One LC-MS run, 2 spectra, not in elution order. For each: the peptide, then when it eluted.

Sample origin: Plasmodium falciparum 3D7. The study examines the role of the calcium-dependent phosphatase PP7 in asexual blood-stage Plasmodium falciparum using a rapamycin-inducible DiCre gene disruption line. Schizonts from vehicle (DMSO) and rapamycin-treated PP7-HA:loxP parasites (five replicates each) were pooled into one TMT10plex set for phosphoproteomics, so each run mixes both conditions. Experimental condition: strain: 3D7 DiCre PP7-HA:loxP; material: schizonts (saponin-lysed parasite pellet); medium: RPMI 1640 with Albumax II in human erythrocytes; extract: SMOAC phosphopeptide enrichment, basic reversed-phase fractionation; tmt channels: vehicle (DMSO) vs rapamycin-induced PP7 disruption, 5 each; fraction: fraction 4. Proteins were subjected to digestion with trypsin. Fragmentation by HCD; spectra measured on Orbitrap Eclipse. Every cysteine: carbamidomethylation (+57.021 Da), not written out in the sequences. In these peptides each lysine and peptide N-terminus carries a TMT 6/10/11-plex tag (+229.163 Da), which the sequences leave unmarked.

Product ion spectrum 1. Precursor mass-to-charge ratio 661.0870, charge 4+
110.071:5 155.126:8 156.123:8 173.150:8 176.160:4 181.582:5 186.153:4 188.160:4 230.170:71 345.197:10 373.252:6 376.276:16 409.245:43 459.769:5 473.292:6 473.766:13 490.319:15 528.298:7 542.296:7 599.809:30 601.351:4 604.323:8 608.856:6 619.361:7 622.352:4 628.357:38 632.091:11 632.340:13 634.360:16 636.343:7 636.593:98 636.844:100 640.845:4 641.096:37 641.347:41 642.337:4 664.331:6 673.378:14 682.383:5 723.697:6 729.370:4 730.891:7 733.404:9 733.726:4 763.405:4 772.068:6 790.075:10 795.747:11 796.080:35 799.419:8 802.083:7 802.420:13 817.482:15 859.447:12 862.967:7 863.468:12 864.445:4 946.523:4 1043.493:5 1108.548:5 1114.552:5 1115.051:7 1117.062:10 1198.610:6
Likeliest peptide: DKDEHDEKGS(ph)NENK, 99%
Interpreted peaks: immonium H = 110.071; whole tag = 230.170; b1 = 345.197; y1 = 376.276; b3 2+ = 409.245; y2-NH3 = 473.292; b4 2+ = 473.766; y2 = 490.319; b5 2+ = 542.296; b6 2+ = 599.809; y3-H2O = 601.351; y7-H3PO4 2+ = 608.856; y3 = 619.361; parent-H3PO4 4+ = 636.593; parent-H3PO4 4+ 13C = 636.844; b7 2+ = 664.331; y8-H3PO4 2+ = 673.378; y9-H3PO4 2+ = 730.891; y4 = 733.404; y10-H3PO4 2+ = 799.419; y5-H3PO4 = 802.420; b3 = 817.482; y6-H3PO4 = 859.447; b4 = 946.523; b6 = 1198.610
RT (min): 49.2

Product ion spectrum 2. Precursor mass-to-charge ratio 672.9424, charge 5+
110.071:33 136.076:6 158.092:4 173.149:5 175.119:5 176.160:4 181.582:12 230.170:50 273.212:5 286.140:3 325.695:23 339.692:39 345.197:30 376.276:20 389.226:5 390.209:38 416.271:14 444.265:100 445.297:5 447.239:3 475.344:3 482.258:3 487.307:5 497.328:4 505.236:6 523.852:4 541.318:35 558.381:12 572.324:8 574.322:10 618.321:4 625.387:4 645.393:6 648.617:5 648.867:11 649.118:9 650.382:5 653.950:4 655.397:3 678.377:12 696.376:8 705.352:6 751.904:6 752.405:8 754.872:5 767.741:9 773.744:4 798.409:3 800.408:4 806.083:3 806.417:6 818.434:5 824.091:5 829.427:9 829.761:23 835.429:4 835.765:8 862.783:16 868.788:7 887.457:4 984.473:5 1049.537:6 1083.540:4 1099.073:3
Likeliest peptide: DVPHVADVDRVNVDEKES(ph)ISLDGTGR, 99%
Interpreted peaks: immonium H = 110.071; y1-NH3 = 158.092; y1 = 175.119; whole tag = 230.170; int VAD = 286.140; b4 2+ = 339.692; b1 = 345.197; b5 2+ = 389.226; y4 = 390.209; a2 = 416.271; b2 = 444.265; b7 2+ = 482.258; int EK = 487.307; y5 = 505.236; b3 = 541.318; y6 = 618.321; a4 = 650.382; b4 = 678.377; y7 = 705.352; y12-H3PO4 2+ = 751.904; y12-H3PO4 2+ 13C = 752.405; y8 = 818.434; y9-H3PO4 = 887.457; y17-H2O 2+ = 1083.540
RT (min): 87.0